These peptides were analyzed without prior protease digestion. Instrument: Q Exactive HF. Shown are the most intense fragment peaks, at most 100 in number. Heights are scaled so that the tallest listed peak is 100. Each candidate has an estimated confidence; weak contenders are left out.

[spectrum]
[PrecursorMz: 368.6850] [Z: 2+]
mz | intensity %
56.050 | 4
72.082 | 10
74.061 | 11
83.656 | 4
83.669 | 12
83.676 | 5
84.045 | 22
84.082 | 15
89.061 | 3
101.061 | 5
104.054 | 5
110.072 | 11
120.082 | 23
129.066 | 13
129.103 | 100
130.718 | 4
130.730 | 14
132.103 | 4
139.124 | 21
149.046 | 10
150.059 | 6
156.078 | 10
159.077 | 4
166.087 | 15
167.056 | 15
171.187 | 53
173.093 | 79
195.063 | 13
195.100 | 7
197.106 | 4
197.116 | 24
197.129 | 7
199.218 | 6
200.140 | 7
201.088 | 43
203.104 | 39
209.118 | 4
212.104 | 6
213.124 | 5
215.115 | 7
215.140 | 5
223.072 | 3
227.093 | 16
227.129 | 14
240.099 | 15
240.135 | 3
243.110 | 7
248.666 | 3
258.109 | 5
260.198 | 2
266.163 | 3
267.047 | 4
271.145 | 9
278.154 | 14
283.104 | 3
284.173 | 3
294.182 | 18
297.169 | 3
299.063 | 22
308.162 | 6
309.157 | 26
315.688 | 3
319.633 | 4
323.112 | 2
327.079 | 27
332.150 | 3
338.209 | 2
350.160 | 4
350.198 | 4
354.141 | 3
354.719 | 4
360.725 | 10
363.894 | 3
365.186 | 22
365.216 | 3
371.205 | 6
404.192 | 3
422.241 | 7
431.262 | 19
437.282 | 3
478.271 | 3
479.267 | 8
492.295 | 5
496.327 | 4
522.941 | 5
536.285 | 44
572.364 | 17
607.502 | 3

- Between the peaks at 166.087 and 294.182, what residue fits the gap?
  Observed 128.095, residue mass 128.095, matched to lysine (K).

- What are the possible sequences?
  AEGGGAKF - 0.99

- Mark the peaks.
  84.045 → E-H2O immonium
84.082 → K-NH3 immonium
120.082 → F immonium
166.087 → y1
173.093 → a2
201.088 → b2
240.099 → b3-H2O
240.135 → y5(2+)
243.110 → int GGGA
258.109 → b3
294.182 → y2
354.141 → b5-H2O
365.216 → y3
422.241 → y4
479.267 → y5
536.285 → y6

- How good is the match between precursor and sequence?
  By calculation the m/z is 368.6849, which means an error of +0.4 ppm.